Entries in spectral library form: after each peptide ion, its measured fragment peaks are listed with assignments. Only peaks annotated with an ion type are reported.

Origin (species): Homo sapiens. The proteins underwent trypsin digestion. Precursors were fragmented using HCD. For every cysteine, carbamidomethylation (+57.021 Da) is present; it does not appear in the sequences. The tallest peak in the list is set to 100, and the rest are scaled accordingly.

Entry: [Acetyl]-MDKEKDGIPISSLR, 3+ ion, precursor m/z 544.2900
143.118: 3 <internal-GI-CO>
146.064: 14 <a1>
171.113: 1 <internal-GI>
174.059: 9 <b1>
175.119: 7 <y1>
183.150: 24 <internal-IP-CO>
201.124: 2 <internal-IS>
211.144: 7 <internal-IP>
240.135: 3 <internal-KE-H2O>
244.130: 6 <internal-DK>
258.145: 3 <internal-KE>
271.177: 2 <y2-NH3>
288.204: 1 <y2>
298.177: 2 <internal-PIS>
327.701: 2 <y6-H2O++>
336.706: 47 <y6++>
355.162: 2 <internal-DKE-H2O>
373.173: 2 <internal-DKE>
375.236: 3 <y3>
386.169: 1 <b6-H2O++>
386.242: 2 <internal-KEK>
414.236: 2 <internal-KDGI>
417.181: 1 <b3>
444.255: 1 <y4-H2O>
445.238: 3 <y4-NH3>
462.268: 61 <y4>
501.266: 1 <internal-DKEK>
528.214: 3 <b4-H2O>
546.223: 5 <b4>
575.353: 25 <y5>
654.390: 2 <y6-H2O>
672.405: 100 <y6>
674.313: 4 <b5>
771.336: 3 <b6-H2O>
789.340: 2 <b6>
931.455: 4 <a8>
941.438: 4 <b8-H2O>
957.546: 1 <y9>
959.450: 15 <b8>
Estimated confidence: very strong

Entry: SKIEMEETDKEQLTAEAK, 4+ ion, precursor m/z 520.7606
129.103: 42 <y1-H2O>
147.113: 10 <y1>
198.124: 5 <b2-H2O>
215.140: 5 <internal-LT>
216.135: 29 <b2>
218.151: 33 <y2>
243.134: 15 <internal-IE>
259.094: 7 <internal-EE>
260.143: 10 <y5++>
261.092: 10 <internal-EM>
311.209: 5 <b3-H2O>
316.685: 7 <y6++>
327.167: 6 <internal-TDK-H2O>
329.182: 6 <y3-H2O>
329.220: 9 <b3>
345.178: 5 <internal-TDK>
347.195: 8 <y3>
359.676: 16 <b6++>
390.135: 6 <internal-EME>
418.231: 38 <y4>
424.200: 5 <b7++>
440.255: 8 <b4-H2O>
458.263: 47 <b4>
509.285: 11 <y9++>
516.257: 34 <precursor-H2O++++>
516.508: 37 <precursor-NH3++++>
566.798: 34 <y10++>
571.292: 6 <b5-H2O>
589.304: 39 <b5>
608.315: 9 <y11-H2O++>
608.817: 13 <y11-H2O++ isotope>
617.322: 100 <y11++>
622.307: 5 <y16+++>
632.363: 15 <y6>
660.811: 6 <b11++>
672.838: 52 <y12-H2O++>
681.844: 83 <y12++>
700.335: 6 <b6-H2O>
715.829: 8 <b12-H2O++>
716.327: 11 <b12-NH3++>
718.348: 24 <b6>
724.834: 34 <b12++>
737.358: 28 <y13-H2O++>
746.363: 24 <y13++>
760.423: 7 <y7>
781.375: 9 <b13++>
811.888: 5 <y14++>
847.388: 8 <b7>
889.464: 6 <y8>
Estimated confidence: very strong

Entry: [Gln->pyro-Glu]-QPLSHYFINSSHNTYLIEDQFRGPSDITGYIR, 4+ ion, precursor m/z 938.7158
120.081: 23 <immonium F>
136.076: 17 <immonium Y>
155.081: 12 <internal-GP>
175.119: 33 <y1>
197.103: 11 <internal-SH-CO>
225.098: 13 <internal-SH>
252.110: 10 <internal-HN>
311.139: 10 <internal-YF>
518.272: 26 <a5>
528.257: 22 <b5-H2O>
546.268: 32 <b5>
681.335: 20 <a6>
688.825: 12 <b12-H2O++>
709.330: 32 <b6>
722.419: 35 <y6>
754.849: 39 <b13++>
755.396: 57 <y13++>
796.367: 26 <b14-H2O++>
805.375: 27 <b14++>
812.907: 26 <y14++>
832.415: 28 <y21+++>
856.399: 31 <b7>
877.433: 23 <y15++>
886.904: 13 <b15++>
890.438: 12 <y23+++>
928.442: 16 <y24+++>
933.973: 69 <y16++>
934.203: 26 <precursor-H2O++++>
966.148: 10 <y25+++>
969.489: 23 <b8>
990.513: 73 <y17++>
1010.805: 13 <b26+++>
1015.167: 21 <y26+++>
1069.518: 38 <y27+++>
1072.045: 72 <y18++>
1078.549: 20 <y10>
1083.525: 20 <b9>
1115.210: 16 <y28+++>
1122.569: 89 <y19++>
1179.589: 100 <y20++>
1239.577: 31 <b11-H2O>
1248.117: 28 <y21++>
1257.590: 17 <b11>
1291.631: 15 <y22++>
1392.169: 14 <y24++>
1448.717: 11 <y25++>
Estimated confidence: very strong